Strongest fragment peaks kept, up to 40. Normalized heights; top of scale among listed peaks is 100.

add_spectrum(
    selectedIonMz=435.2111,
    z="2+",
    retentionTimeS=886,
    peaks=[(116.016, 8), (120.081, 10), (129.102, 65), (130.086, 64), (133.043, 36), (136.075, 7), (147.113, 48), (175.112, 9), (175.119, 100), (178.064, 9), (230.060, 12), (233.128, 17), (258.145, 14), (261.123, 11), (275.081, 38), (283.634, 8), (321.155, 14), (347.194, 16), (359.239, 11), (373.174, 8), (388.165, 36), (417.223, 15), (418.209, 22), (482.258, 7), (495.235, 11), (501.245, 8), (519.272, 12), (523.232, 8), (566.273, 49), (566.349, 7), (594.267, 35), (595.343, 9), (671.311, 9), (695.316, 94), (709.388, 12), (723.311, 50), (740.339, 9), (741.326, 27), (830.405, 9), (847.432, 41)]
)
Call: no peptide assigned
Precursor neutral mass: 868.408 Da

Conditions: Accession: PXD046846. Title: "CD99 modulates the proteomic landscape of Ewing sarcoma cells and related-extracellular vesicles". Source organism: Homo sapiens. Sample details: strain: TC-71; material: extracellular vesicles from cell culture medium; health: Ewing sarcoma; medium: IMDM with 10% vesicle-depleted fetal bovine serum; time: 24 h conditioning; extract: RIPA lysate, tryptic digest. Enzyme: trypsin. Mass spectrometer: Q Exactive.